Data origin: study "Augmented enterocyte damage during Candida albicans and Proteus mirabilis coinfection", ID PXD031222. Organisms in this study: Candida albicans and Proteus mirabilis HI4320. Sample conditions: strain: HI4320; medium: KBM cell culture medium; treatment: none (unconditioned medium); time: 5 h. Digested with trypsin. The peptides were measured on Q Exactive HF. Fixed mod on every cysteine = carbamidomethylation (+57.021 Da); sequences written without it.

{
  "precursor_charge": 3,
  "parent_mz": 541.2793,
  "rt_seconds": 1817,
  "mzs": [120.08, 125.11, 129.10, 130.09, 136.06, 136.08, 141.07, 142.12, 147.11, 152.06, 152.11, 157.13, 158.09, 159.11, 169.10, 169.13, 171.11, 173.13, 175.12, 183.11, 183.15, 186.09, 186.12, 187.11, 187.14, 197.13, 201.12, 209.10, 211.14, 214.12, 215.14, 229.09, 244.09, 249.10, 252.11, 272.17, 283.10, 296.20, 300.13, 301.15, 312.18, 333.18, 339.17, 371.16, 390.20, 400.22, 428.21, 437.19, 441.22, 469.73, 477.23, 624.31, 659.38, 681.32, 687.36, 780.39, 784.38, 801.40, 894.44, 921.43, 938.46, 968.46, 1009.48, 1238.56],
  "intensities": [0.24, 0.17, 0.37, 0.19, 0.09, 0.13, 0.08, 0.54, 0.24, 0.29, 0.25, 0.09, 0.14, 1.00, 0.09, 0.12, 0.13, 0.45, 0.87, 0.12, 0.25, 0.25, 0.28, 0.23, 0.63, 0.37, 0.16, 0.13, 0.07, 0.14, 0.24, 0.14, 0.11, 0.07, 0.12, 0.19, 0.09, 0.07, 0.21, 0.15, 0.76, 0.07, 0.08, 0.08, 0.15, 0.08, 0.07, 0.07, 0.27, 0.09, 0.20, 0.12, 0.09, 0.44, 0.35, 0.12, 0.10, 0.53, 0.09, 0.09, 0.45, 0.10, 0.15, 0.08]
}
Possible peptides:
#1 LTVANNAHNFVEHR [confident]
Modified residues: none
Error: +2.5 ppm
Intensity explained: 39%
Bonds covered: 7 of 13
Protein match: Lipoprotein NlpI (nlpI, B4F2C4)
Species: Proteus mirabilis
Order taken from the database: L1-T2, V3-A7, F10-V11
Peaks accounted for: 120.08 (immonium F), 158.09 (y1-NH3), 175.12 (y1), 187.14 (a2), 197.13 (b2-H2O), 215.14 (b2), 296.20 (b3-H2O), 300.13 (int(ANN)), 312.18 (y2), 371.16 (int(ANNA)), 437.19 (int(NNAH)), 441.22 (y3), 469.73 (y7(2+)), 687.36 (y5), 784.38 (y6-NH3), 801.40 (y6), 921.43 (y7-NH3), 938.46 (y7)